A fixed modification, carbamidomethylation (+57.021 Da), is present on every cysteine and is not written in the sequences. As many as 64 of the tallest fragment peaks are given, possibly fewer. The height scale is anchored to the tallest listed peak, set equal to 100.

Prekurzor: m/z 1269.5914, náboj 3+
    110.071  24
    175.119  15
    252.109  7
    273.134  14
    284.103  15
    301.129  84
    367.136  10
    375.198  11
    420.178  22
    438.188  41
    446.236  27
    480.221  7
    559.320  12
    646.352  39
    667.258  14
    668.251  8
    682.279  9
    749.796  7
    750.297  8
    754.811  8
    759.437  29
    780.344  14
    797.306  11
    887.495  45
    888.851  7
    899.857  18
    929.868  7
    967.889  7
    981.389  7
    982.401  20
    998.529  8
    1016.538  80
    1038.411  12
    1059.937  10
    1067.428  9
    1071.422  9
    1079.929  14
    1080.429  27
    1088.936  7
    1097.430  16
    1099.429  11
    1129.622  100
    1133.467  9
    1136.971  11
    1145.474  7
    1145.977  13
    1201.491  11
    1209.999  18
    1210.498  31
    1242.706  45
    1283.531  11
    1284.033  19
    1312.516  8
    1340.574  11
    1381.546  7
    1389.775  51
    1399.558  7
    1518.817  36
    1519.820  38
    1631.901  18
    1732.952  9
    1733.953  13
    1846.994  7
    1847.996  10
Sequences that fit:
1. YHHNDISNDSQSHFDYNTLEFIIEQLSIAAER 0.99
Modified residues: none; Formula: C167H244N46O57; Mass error: -2.2 ppm; Share of listed intensity explained: 71%; From protein: Condensin complex subunit 3 (YCG1, Q06680); Position in protein: 400-431; Protein's organism: Saccharomyces cerevisiae; Stretches of unproven order: Y1-H2, N4-D5, S7-Y16, A30-E31
Annotated peaks: 110.071 (imm H) | 175.119 (y1) | 252.109 (int. HN) | 273.134 (a2) | 301.129 (b2) | 367.136 (int. HND) | 375.198 (y3) | 420.178 (b3-H2O) | 438.188 (b3) | 446.236 (y4) | 480.221 (int. HNDI) | 559.320 (y5) | 646.352 (y6) | 667.258 (b5) | 759.437 (y7) | 780.344 (b6) | 887.495 (y8) | 998.529 (y9-H2O) | 1016.538 (y9) | 1079.929 (b18-NH3^2+) | 1080.429 (b18-NH3^2+ isotope) | 1129.622 (y10) | 1242.706 (y11) | 1381.546 (b12-NH3) | 1389.775 (y12) | 1518.817 (y13) | 1519.820 (y13 isotope) | 1631.901 (y14) | 1732.952 (y15) | 1733.953 (y15 isotope) | 1846.994 (y16) | 1847.996 (y16 isotope)

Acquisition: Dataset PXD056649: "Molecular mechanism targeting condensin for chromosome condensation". organism=Saccharomyces cerevisiae. Purified proteins crosslinked with BS3 (or EDC/NHS), resolved by SDS-PAGE, bands reduced, alkylated, digested with GluC plus trypsin or trypsin only; EASY-Spray 50 cm C18 nanoLC, Orbitrap Fusion Lumos, high/high MS and MS2 in Orbitrap. Sample details: material: recombinant full-length Sgo1 with condensin holo-complex; treatment: BS3 crosslinking; extract: gel band, GluC then trypsin digest. The enzyme used for digestion was trypsin. MS used: Orbitrap Fusion Lumos.